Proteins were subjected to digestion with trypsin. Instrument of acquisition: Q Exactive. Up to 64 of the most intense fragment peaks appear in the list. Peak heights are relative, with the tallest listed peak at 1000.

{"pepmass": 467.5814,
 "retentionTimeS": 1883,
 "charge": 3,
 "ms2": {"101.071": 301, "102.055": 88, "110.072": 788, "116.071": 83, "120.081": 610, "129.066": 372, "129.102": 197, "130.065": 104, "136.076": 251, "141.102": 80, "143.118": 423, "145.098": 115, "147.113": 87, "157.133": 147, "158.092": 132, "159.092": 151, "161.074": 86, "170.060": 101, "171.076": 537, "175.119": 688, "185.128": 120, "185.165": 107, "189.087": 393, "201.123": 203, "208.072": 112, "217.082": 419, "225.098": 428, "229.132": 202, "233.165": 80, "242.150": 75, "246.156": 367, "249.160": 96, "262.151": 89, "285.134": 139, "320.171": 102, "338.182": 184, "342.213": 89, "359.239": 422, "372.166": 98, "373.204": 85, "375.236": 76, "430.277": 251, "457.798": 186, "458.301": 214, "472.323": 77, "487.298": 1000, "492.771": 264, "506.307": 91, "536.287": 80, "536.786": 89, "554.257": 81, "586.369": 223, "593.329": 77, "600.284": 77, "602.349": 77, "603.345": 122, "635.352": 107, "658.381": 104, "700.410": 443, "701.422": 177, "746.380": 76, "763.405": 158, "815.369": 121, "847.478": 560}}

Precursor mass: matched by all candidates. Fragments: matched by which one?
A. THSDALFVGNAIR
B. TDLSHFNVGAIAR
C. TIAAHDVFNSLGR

Best fit: B

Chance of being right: 0.99
Fragment ions: 101.07: internal GA-CO, 110.07: imm H, 120.08: imm F, 129.07: internal GA, 157.13: internal AI-CO, 158.09: y_1-NH3, 175.12: y_1, 185.13: internal AI, 189.09: a_2, 201.12: internal LS, 217.08: b_2, 225.10: internal SH, 229.13: y_2-NH3, 242.15: internal GAI, 246.16: y_2, 285.13: internal HF, 320.17: internal LSH-H2O, 338.18: internal LSH, 342.21: y_3-NH3, 359.24: y_3, 372.17: internal SHF, 430.28: y_4, 487.30: y_5, 492.77: y_9++, 536.29: y_10++, 536.79: y_10++ isotope, 554.26: b_5, 586.37: y_6, 700.41: y_7, 815.37: b_7, 847.48: y_8